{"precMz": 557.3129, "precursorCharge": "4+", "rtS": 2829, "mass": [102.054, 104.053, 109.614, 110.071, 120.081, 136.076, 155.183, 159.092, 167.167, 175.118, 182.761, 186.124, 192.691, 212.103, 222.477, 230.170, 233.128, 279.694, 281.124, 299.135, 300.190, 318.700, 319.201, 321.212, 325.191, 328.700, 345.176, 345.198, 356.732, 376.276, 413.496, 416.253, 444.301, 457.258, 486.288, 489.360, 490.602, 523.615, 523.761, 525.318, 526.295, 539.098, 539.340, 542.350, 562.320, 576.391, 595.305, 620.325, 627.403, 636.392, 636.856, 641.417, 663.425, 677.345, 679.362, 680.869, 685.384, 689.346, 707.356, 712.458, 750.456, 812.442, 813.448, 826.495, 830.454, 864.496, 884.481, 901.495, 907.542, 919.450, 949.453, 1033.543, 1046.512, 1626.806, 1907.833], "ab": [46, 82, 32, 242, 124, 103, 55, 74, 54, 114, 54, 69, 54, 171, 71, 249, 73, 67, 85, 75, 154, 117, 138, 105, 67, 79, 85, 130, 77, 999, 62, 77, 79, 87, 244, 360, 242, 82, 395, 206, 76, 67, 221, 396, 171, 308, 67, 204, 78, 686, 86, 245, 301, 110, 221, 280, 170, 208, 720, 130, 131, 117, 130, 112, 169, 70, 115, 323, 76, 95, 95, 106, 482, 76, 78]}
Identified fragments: 175.118 (y1 +R) | 562.320 (y4 +HIH) | 677.345 (y5 +D) | 949.453 (y8 +SGQ) | 1046.512 (y9 +P) | 523.761 (y9(2+)) | 542.350 (b3 +[TMT6plex]-VVN) | 641.417 (b4 +V) | 712.458 (b5 +A) | 826.495 (b6 +N) | 901.495 (b16(2+)) | 525.318 (b3-NH3) | 907.542 (b7-H2O) | 110.071 (imm H) | 230.170 (intact tag)
Match: [TMT6plex]-VVNVANVGVVPSGQDHIHR
Confidence: 99%
Mods: a TMT 6/10/11-plex tag on the N-terminus
Monoisotopic mass: 2225.2232 Da
Backbone bonds with an ion: 10 of 18
Protein: AP-3 complex subunit beta (AP3B1, A0ABI7Y2X3)

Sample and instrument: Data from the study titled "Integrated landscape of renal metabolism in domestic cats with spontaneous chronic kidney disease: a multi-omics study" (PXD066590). Sample source (organism): Felis catus. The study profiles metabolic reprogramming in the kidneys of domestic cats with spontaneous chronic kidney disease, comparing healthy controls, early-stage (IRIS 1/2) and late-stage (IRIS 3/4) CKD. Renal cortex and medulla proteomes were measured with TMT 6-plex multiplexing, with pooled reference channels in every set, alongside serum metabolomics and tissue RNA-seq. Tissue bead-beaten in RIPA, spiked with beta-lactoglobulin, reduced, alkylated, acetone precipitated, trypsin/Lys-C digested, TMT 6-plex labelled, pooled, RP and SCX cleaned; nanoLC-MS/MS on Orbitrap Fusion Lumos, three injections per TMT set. Sample conditions: material: kidney medulla. Protease used: trypsin. Measurements were performed with Orbitrap Fusion Lumos as the instrument.